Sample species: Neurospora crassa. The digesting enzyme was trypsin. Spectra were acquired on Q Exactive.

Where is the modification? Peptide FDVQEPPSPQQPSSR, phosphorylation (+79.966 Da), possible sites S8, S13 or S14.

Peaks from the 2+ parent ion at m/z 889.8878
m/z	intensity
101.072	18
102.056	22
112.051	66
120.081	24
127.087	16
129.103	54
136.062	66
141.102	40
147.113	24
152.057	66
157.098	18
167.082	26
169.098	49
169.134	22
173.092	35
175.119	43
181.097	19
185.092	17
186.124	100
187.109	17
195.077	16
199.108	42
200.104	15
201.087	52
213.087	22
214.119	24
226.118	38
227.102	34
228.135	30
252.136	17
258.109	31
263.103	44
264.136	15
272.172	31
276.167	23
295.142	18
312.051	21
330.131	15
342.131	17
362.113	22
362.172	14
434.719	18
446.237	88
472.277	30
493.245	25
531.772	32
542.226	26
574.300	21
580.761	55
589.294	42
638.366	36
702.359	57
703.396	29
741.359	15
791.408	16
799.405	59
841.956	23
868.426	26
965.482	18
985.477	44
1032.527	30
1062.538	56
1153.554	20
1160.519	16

Compatible with y4 at 446.237, y6 at 702.359 and y7 at 799.405: S8. Not compatible: S13. There is a fit between y4 at 446.237, y6 at 702.359 and y7 at 799.405 and S8, and none between y4 at 446.237, y6 at 702.359 and y7 at 799.405 and S14. Result: site S8, FDVQEPPS(+79.97)PQQPSSR.

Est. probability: 0.99
Fragment ions:
- y4, 446.24
- y7, 799.41
- y6, 702.36
- y10-H3PO4, 1062.54
- y10 2+, 580.76
- b2, 263.10
- y1, 175.12
- y10-H3PO4 2+, 531.77
- y8-H3PO4, 868.43
- imm F, 120.08
- imm E, 102.06
- int PPS(+79.97), 362.11
- y5, 574.30
- imm Q, 101.07
- y8-H3PO4 2+, 434.72
- y9-H3PO4, 965.48
- y10, 1160.52
- b3, 362.17